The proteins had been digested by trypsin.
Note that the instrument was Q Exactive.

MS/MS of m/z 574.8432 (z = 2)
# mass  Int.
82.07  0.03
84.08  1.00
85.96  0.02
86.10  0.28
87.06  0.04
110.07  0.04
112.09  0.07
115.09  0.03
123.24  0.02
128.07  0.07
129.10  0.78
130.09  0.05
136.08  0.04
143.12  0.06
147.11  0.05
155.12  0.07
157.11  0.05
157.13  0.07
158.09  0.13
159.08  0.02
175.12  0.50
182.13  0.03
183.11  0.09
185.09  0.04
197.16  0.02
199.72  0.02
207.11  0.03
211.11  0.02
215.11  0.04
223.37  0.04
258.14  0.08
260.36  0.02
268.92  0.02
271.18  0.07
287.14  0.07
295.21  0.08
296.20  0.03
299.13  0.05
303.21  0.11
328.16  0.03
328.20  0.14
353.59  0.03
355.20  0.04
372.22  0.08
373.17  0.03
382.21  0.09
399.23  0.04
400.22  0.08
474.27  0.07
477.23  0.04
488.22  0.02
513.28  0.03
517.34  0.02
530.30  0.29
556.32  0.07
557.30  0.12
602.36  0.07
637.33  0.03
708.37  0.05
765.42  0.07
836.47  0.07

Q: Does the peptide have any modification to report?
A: Negative.

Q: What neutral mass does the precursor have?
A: 1147.672 Da. Working: subtract the proton mass 1.00728 from the m/z, then multiply by 2.

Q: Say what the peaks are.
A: 84.08 is immonium K-NH3; 86.10 is immonium L/I; 112.09 is immonium R-NH3; 129.10 is y1-H2O; 130.09 is y1-NH3; 136.08 is immonium Y; 147.11 is y1; 182.13 is b2-H2O; 183.11 is b2-NH3; 295.21 is b3-H2O; 296.20 is b3-NH3; 303.21 is y2; 530.30 is b5-NH3; 602.36 is y5; 765.42 is y6; 836.47 is y7

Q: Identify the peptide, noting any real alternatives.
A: KALAYAIDRK, probability 0.99

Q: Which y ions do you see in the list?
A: y1, y2, y5, y6 and y7.

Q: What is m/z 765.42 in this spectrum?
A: m/z 765.42: y6, the last 6 residues (YAIDRK), charge 1+.

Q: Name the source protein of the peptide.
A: Oligopeptide-binding protein oppA (oppA, A0A0B6AJB9), residues 324 to 333.